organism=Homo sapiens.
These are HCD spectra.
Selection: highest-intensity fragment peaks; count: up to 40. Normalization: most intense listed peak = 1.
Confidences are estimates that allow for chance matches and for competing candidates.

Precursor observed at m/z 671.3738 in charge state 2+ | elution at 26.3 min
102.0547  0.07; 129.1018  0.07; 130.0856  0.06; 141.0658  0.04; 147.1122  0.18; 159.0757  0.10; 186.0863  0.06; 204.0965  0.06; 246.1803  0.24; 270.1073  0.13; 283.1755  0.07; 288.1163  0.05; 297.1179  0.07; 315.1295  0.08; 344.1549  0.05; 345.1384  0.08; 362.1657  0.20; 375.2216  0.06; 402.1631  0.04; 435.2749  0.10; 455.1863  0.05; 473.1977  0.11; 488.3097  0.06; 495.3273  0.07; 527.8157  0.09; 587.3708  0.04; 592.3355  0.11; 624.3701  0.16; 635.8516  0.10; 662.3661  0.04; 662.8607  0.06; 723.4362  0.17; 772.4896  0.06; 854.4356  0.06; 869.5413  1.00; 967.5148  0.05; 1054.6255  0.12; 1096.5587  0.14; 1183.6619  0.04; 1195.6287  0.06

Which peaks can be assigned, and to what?
- 147.1122: y1 +K
- 246.1803: y2 +V
- 375.2216: y3 +E
- 488.3097: y4 +I
- 587.3708: y5 +V
- 772.4896: y7 +GK
- 869.5413: y8 +P
- 435.2749: y8^2+
- 1054.6255: y10 +GQ
- 527.8157: y10^2+
- 1183.6619: y11 +E
- 592.3355: y11^2+
- 635.8516: y12^2+ +S
- 159.0757: b2 +AS
- 288.1163: b3 +E
- 345.1384: b4 +G
- 473.1977: b5 +Q
- 854.4356: b9
- 967.5148: b10 +I
- 1096.5587: b11 +E
- 1195.6287: b12 +V
- 129.1018: y1-H2O
- 130.0856: y1-NH3
- 141.0658: b2-H2O
- 270.1073: b3-H2O
- 455.1863: b5-H2O
- 662.3661: prec-H2O^2+
- 662.8607: prec-NH3^2+
- 186.0863: internal-GQ
- 283.1755: internal-PGK
- 297.1179: internal-EGQ-H2O
- 315.1295: internal-EGQ
- 402.1631: internal-SEGQ
- 495.3273: internal-PGKVI
- 624.3701: internal-PGKVIE
- 102.0547: Imm-E

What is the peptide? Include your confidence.
ASEGQPGKVIEVK
Probability: 99%

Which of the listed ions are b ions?
b2, b3, b4, b5, b9, b10, b11 and b12.

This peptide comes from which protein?
Ester hydrolase C11orf54 (C11orf54, Q9H0W9), residues 162 to 174.

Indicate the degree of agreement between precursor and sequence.
A theoretical m/z of 671.3723 puts the error at +2.3 ppm.

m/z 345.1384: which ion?
m/z 345.1384 corresponds to b4, i.e. the first 4 residues (ASEG), charge 1+.